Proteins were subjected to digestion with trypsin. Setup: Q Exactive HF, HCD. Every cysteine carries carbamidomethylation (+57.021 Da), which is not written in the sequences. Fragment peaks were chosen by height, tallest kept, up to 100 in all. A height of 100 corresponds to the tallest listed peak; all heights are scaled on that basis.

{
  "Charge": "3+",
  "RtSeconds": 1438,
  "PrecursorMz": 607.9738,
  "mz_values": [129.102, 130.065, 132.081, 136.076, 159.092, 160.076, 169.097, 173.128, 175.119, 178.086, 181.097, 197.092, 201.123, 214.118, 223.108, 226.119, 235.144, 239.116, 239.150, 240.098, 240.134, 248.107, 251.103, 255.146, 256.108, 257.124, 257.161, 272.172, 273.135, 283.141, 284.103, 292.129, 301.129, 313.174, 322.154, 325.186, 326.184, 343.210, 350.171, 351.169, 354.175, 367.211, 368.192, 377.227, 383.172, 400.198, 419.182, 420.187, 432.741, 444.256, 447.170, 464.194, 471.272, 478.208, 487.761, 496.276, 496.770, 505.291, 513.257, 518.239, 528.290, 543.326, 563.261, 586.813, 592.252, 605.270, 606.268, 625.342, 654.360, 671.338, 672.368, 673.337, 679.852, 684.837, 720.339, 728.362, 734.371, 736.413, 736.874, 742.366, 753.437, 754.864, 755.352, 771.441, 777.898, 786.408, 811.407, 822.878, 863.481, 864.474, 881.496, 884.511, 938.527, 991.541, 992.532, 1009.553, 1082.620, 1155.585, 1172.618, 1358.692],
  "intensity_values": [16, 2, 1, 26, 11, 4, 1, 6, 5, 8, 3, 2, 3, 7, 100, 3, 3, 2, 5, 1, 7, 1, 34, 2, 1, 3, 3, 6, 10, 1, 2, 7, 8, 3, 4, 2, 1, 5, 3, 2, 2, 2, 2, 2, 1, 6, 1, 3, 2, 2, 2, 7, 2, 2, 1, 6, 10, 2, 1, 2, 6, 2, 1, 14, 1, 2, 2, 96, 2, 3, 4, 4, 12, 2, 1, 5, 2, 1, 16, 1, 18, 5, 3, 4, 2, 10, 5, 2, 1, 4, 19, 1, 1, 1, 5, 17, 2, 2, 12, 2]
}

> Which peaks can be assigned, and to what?
ion	m/z
y1	175.12
y2	272.17
y3	343.21
y4	471.27
y5	528.29
y6	625.34
y6++	313.17
y7	753.44
y8	881.50
y9	1009.55
y10	1172.62
y10++	586.81
y11	1358.69
y11++	679.85
y12++	736.87
y13++	786.41
b2	251.10
b3	350.17
y2-NH3	255.15
y3-NH3	326.18
y7-NH3	736.41
y8-NH3	864.47
y8-NH3++	432.74
y9-NH3	992.53
y9-NH3++	496.77
y10-NH3	1155.59
y11-NH3++	671.34
y12-NH3++	728.36
y13-NH3++	777.90
a2	223.11
AP internal	169.10
VN internal	214.12
QQ internal	257.12
QK internal	257.16
NW-CO internal	273.14
PGQ internal	283.14
YQ internal	292.13
NW internal	301.13
PGQA internal	354.18
VNW internal	400.20
YQQ internal	420.19
NWY internal	464.19
WYQ internal	478.21
YVNW internal	563.26
NWYQ internal	592.25
WYQQ internal	606.27
Imm-Y	136.08
Imm-W	159.09

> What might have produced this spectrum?
SYVNWYQQKPGQAPR - 0.99

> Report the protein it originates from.
Ig-like domain-containing protein (A0A452SNV2, Ursus americanus), residues 31 to 45; number of other genes with the same peptide: 1.

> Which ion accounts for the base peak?
It is a2 at m/z 223.108: the first 2 residues (SY), charge 1+, minus CO.